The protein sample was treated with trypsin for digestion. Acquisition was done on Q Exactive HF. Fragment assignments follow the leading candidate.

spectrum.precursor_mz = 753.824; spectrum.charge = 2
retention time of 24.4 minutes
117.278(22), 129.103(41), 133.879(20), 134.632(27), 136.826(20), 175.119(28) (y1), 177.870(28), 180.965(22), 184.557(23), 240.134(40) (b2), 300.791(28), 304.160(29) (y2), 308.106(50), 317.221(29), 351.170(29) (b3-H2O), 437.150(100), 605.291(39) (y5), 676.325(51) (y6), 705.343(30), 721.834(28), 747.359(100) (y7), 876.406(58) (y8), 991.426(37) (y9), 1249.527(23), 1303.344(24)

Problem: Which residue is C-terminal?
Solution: R (arginine).

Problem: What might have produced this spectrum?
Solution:
#1 (pyro)-QKEM(ox)DEAATAEER: 0.99